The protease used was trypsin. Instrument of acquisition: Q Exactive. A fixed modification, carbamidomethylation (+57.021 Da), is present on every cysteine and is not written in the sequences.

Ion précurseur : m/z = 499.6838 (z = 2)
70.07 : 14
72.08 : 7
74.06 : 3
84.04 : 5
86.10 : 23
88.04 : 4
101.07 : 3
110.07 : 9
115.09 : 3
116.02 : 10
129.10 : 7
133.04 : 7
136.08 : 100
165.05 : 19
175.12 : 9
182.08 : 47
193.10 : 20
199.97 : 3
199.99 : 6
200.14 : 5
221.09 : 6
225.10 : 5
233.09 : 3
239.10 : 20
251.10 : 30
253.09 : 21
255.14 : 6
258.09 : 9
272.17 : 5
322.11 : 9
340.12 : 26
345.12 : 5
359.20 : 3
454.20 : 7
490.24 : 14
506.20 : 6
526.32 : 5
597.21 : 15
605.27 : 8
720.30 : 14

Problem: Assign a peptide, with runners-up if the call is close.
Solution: DHSPCYGY
Estimated confidence: 99%

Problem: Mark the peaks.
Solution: Imm-P 70.07; a1 88.04; Imm-H 110.07; Imm-C(cam) 133.04; Imm-Y 136.08; y1 182.08; y2-H2O 221.09; a2 225.10; y2 239.10; b2 253.09; internal-PC 258.09; b3-H2O 322.11; b3 340.12; internal-SPC 345.12; b5 597.21